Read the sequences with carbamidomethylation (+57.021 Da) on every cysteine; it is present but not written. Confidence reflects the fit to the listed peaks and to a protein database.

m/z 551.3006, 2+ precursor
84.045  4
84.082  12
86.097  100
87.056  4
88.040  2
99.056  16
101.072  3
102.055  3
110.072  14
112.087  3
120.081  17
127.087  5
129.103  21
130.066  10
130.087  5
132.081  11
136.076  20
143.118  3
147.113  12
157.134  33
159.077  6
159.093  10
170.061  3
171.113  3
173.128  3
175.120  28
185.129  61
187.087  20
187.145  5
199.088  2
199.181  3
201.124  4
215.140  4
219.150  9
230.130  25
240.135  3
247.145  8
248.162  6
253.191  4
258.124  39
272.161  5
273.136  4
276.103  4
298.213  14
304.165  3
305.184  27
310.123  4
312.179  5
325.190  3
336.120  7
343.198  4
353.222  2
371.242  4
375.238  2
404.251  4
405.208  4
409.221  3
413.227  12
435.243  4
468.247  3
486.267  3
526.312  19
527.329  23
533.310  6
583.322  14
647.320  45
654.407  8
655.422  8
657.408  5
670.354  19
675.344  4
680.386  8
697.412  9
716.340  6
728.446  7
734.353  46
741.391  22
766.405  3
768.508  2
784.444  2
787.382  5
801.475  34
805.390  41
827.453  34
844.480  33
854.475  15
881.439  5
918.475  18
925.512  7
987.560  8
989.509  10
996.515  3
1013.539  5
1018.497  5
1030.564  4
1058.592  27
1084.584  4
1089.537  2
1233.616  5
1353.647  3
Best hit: AWFK[+43.0058]LTHR
Confidence: fairly high, 90%
Runners-up: none close
Modifications: carbamylation on K4
Calculated monoisotopic mass: 1100.5879 Da
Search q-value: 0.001
Neutral mass: 1100.587 Da
What each peak is: immonium L/I at 86.097, immonium H at 110.072, immonium R-NH3 at 112.087, immonium F at 120.081, immonium W at 159.093, y1 at 175.120, a2 at 230.130, b2 at 258.124, y2 at 312.179, y3 at 413.227, y4 at 526.312, int. FK[+43.0058]LT at 533.310, y5-NH3 at 680.386, y5 at 697.412, y6-NH3 at 827.453, y6 at 844.480, y7-NH3 at 1013.539, y7 at 1030.564

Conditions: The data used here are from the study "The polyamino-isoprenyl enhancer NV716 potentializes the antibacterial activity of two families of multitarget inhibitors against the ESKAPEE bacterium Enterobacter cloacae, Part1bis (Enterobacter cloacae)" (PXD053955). Species of origin: Enterobacter cloacae. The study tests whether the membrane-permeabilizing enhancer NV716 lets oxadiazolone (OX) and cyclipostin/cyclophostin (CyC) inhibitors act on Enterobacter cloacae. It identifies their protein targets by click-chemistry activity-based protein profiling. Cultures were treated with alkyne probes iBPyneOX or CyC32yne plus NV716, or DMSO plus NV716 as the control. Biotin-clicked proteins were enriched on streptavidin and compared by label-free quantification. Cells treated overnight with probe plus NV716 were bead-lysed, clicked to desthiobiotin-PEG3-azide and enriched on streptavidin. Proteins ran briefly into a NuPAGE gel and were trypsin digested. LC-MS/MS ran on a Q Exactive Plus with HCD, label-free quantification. Experimental condition: strain: ATCC 23355; material: cell lysate; extract: streptavidin enrichment of click-labelled proteins. The sample was digested using trypsin. These spectra were measured on Q Exactive Plus. Fragments with a clear isotope pattern were recalculated as singly charged ions.